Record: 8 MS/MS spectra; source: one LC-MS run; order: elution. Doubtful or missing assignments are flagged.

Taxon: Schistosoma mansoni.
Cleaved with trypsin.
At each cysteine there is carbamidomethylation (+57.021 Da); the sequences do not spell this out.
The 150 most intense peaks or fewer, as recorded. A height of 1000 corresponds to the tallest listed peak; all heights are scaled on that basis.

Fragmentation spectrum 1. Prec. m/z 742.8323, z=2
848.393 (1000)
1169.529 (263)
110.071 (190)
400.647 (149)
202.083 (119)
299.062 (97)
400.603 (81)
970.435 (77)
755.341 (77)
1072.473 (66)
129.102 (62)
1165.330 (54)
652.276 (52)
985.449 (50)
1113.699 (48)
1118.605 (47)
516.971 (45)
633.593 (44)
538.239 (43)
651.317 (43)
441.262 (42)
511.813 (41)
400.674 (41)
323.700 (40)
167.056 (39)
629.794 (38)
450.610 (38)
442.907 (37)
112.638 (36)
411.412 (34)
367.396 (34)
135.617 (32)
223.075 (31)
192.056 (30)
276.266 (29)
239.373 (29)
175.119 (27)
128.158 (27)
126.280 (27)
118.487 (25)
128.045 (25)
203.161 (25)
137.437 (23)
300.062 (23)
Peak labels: {"175.119": "y1", "652.276": "y5", "848.393": "y7", "985.449": "y8", "1072.473": "y9", "1169.529": "y10", "202.083": "b2", "110.071": "immonium H"}
Possible peptides: {"NSNPSHPVTESCR": 0.99}
Explained intensity: 52%; Protein's organism: Schistosoma mansoni; Observed mass: 1483.650 Da; Order not fixed by the main ion series: N1-S2, P7-V8, T9-C12

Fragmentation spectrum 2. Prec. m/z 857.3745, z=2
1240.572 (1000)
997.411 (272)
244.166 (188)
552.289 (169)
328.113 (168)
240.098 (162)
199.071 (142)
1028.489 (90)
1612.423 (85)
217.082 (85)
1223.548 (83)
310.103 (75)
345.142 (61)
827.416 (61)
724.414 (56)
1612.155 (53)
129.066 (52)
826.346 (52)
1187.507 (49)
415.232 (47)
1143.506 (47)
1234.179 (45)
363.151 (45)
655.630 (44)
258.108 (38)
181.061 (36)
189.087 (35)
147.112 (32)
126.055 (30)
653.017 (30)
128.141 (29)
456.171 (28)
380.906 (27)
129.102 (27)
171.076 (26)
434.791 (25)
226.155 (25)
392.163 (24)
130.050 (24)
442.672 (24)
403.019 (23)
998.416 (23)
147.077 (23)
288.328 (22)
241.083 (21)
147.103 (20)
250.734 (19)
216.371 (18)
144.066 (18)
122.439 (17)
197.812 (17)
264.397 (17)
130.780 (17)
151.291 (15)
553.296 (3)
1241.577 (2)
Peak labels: {"147.112": "y1", "244.166": "y2", "415.232": "y4", "552.289": "y5", "827.416": "y7", "1028.489": "y9", "1240.572": "y11", "217.082": "b2", "129.102": "y1-18", "226.155": "y2-18", "1223.548": "y11-17", "199.071": "b2-18", "328.113": "b3-18", "456.171": "b4-18", "189.087": "a2", "240.098": "int EQ-18", "258.108": "int EQ", "345.142": "int SEQ", "553.296": "y5 13C", "1241.577": "y11 13C"}
Possible peptides: {"ESEQPDSNFQHGNPK": 0.99}
Explained intensity: 63%; Protein's organism: Schistosoma mansoni; Observed mass: 1712.734 Da; Order not fixed by the main ion series: E1-S2, E3-Q4, P5-D6, S7-N8, F9-Q10, G12-N13

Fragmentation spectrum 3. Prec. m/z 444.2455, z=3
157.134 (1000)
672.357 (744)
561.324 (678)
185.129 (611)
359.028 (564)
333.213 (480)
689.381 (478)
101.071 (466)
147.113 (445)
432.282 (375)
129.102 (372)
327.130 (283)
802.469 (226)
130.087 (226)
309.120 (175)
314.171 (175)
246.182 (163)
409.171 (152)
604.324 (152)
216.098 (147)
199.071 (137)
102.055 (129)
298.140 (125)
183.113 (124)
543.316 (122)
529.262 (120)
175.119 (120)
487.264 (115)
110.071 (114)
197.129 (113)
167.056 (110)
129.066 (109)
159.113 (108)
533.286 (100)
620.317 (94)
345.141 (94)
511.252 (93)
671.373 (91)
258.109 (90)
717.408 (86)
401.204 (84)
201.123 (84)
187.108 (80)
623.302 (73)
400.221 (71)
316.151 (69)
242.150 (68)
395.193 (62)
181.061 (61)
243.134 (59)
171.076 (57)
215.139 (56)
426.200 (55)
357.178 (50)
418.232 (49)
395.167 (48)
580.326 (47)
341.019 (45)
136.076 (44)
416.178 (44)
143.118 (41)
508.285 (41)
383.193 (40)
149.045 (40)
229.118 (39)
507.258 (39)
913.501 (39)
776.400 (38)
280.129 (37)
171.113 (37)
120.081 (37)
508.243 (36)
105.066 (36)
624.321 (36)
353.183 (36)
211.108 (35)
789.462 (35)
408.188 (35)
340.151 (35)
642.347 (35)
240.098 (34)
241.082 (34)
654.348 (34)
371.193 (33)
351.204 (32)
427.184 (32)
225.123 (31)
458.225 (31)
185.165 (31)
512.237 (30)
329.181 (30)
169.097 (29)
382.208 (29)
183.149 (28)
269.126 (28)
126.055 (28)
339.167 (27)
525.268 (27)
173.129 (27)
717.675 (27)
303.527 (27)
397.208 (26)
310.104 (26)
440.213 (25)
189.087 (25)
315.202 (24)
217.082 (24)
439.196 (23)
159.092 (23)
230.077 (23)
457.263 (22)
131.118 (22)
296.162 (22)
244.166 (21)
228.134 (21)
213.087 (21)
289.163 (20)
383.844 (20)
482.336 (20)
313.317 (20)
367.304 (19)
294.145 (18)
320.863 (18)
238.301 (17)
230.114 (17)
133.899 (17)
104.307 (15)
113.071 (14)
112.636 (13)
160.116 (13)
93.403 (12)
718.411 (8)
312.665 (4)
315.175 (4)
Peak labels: {"147.113": "y1", "246.182": "y2", "333.213": "y3", "432.282": "y4", "561.324": "y5", "689.381": "y6", "802.469": "y7", "185.129": "b2", "314.171": "b3", "401.204": "b4", "529.262": "b5", "642.347": "b6", "129.102": "y1-18", "130.087": "y1-17", "315.202": "y3-18", "543.316": "y5-18", "671.373": "y6-18", "672.357": "y6-17", "913.501": "y8-17", "296.162": "b3-18", "383.193": "b4-18", "511.252": "b5-18", "512.237": "b5-17", "157.134": "a2", "159.113": "int VS-28", "169.097": "int VS-18", "187.108": "int VS", "189.087": "int ES-28", "199.071": "int ES-18", "201.123": "int EV-28", "211.108": "int EV-18", "215.139": "int LE-28", "216.098": "int SQ", "217.082": "int ES", "225.123": "int LE-18", "229.118": "int EV", "230.114": "int QE-28", "240.098": "int QE-18", "242.150": "int QL", "243.134": "int LE", "258.109": "int QE", "298.140": "int EVS-18", "316.151": "int EVS", "327.130": "int ESQ-18", "329.181": "int SQL", "339.167": "int QEV-18", "345.141": "int ESQ", "353.183": "int LQE-18", "357.178": "int QEV", "371.193": "int LQE", "458.225": "int LESQ", "101.071": "immonium Q", "102.055": "immonium E", "160.116": "int VS-28 13C", "315.175": "b3 13C"}
Possible peptides: {"ALESQLQEVSVK": 0.99}
Explained intensity: 69%; Observed mass: 1329.715 Da; Order not fixed by the main ion series: A1-L2

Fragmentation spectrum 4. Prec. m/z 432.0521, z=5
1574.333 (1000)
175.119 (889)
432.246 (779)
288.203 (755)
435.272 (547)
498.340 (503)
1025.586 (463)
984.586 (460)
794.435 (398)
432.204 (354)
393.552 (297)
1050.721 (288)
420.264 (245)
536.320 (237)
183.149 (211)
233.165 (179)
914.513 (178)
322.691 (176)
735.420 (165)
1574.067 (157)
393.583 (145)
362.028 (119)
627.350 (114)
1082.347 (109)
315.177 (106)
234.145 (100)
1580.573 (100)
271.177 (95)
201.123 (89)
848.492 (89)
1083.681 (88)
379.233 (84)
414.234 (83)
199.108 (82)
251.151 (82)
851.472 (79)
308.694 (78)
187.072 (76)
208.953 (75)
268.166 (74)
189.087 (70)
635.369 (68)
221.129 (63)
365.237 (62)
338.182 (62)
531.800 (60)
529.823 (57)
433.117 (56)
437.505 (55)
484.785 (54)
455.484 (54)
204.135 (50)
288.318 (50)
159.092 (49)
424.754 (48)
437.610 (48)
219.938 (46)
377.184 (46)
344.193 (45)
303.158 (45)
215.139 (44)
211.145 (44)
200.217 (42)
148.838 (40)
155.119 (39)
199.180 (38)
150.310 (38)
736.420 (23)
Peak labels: {"175.119": "y1", "288.203": "y2", "498.340": "y4", "420.264": "y7(2+)", "484.785": "y8(2+)", "1025.586": "y9", "322.691": "b5(2+)", "379.233": "b6(2+)", "984.586": "b8", "271.177": "y2-17", "627.350": "b5-17"}
Possible peptides: {"RRPPHILNFGEANRPLLR": 0.99}
Explained intensity: 33%; Protein's organism: Schistosoma mansoni; Observed mass: 2155.224 Da; Order not fixed by the main ion series: R1-H5, L7-N8, A12-R14, P15-L16

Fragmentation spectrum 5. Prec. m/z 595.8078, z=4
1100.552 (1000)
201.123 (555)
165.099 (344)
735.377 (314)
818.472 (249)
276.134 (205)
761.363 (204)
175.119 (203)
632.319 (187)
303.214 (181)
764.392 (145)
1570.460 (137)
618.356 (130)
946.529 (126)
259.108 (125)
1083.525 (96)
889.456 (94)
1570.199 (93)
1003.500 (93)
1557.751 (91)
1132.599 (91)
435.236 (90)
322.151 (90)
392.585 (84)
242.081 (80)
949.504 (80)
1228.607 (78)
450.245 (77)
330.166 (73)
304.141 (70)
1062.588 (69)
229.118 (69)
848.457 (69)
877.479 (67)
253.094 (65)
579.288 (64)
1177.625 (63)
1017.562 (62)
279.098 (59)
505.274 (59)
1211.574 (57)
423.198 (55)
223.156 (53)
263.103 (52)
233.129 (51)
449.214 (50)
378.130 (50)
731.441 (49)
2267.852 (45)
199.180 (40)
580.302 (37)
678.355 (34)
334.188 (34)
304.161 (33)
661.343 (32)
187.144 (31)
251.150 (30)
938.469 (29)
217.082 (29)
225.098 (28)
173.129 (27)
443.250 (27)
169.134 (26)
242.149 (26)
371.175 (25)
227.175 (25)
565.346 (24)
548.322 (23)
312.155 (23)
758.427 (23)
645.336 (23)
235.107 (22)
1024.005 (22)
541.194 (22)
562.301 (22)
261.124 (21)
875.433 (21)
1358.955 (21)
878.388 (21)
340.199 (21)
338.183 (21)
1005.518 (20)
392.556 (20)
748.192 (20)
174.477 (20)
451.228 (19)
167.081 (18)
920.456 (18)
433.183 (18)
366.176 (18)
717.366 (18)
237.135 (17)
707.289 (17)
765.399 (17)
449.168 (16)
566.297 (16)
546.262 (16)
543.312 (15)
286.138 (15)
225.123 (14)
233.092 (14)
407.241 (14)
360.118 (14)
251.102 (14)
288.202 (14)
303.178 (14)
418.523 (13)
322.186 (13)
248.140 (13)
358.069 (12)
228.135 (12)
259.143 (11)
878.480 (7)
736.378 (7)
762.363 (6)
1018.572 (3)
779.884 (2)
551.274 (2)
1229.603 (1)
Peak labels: {"175.119": "y1", "322.186": "y2", "632.319": "y4", "761.363": "y5", "889.456": "y6", "1003.500": "y7", "1100.552": "y8", "1228.607": "y9", "276.134": "b2", "1083.525": "y8-17", "1211.574": "y9-17", "259.108": "b2-17", "248.140": "a2", "304.141": "int PSH-18", "312.155": "int ITD-18", "322.151": "int PSH", "330.166": "int ITD", "338.183": "int SHI", "340.199": "int PNK", "435.236": "int PSHI", "443.250": "int IITD", "548.322": "int PSHII", "762.363": "y5 13C", "1229.603": "y9 13C"}
Possible peptides: {"FQPSHIITDIQPNKEYFFR": 0.98}
Explained intensity: 36%; Protein's organism: Schistosoma mansoni; Observed mass: 2379.202 Da; Order not fixed by the main ion series: F1-Q2, P3-I10, Y16-F17
Looks chimeric with: FQPVHDLTIGVEFGAR (3+), giving y3 303.178, y4 450.245, y5 579.288, y6 678.355, y7 735.377, y8 848.457, b8 938.469, y9 949.504, y10 1062.588, y11 1177.625

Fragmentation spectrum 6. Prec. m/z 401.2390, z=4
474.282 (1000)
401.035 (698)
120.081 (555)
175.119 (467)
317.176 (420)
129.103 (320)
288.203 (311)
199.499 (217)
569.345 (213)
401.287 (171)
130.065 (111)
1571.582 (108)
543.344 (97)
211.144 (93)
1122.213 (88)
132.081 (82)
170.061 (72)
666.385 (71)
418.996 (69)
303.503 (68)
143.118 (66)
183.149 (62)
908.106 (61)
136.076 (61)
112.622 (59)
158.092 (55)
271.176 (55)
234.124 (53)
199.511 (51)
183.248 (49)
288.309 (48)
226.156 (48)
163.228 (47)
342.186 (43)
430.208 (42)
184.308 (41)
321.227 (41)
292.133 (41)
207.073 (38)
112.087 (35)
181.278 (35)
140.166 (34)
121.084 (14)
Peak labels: {"175.119": "y1", "288.203": "y2", "474.282": "y3", "226.156": "b2", "569.345": "b5", "158.092": "y1-17", "271.176": "y2-17", "321.227": "b3-18", "183.149": "int PL-28", "211.144": "int PL", "342.186": "int PLM", "112.087": "immonium R-17", "120.081": "immonium F", "121.084": "immonium F 13C"}
Possible peptides: {"KPLMVKNFGIWLR": 0.90}
Explained intensity: 47%; Observed mass: 1600.927 Da; Order not fixed by the main ion series: K1-P2, L3-V5, K6-I10

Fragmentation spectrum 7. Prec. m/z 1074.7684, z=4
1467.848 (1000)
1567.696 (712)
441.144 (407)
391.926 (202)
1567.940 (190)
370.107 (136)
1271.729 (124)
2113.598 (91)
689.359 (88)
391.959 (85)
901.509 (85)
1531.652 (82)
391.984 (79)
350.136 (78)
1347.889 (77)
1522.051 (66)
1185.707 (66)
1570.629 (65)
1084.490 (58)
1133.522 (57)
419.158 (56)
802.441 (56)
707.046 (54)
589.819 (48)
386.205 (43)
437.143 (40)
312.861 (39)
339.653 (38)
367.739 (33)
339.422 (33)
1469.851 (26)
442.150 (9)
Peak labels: {"689.359": "y6", "802.441": "y7", "901.509": "y8", "1271.729": "y12", "1467.848": "y14", "350.136": "b3", "386.205": "int TGVQ"}
Possible peptides: {"SFDNSDFDNLSTFDERPVNQSEFHPVSGILVITGVQER": 0.60}
Observed mass: 4295.044 Da

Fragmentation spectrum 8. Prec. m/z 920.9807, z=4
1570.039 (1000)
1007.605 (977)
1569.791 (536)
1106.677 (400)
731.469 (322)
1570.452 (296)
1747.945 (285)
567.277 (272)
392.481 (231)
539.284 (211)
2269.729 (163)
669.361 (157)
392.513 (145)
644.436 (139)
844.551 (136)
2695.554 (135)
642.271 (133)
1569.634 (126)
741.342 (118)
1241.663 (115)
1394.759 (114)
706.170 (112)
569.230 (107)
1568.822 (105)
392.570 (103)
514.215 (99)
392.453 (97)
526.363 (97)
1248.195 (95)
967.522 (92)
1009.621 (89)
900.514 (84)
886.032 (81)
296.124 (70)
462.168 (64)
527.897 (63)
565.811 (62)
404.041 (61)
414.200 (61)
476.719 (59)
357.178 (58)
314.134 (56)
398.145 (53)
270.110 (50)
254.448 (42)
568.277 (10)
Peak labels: {"644.436": "y6", "731.469": "y7", "844.551": "y8", "1007.605": "y9", "1106.677": "y10", "1747.945": "y16", "357.178": "b4", "414.200": "b5", "669.361": "b8", "967.522": "b11", "1568.822": "y31-18(2+)", "270.110": "int DGP", "296.124": "int PTD-18", "314.134": "int PTD", "514.215": "int PDTAE", "567.277": "int PTDGPV", "642.271": "int PDTAEQ", "568.277": "int PTDGPV 13C"}
Possible peptides: {"LGADGLAALGQSNAQPTDGPVPDTAEQVYISSLALLK": 0.90}
Explained intensity: 43%; Protein's organism: Schistosoma mansoni; Observed mass: 3679.894 Da; Order not fixed by the main ion series: L1-D4, L6-A8, L9-Q11, S12-V21, P22-Q27, S32-K37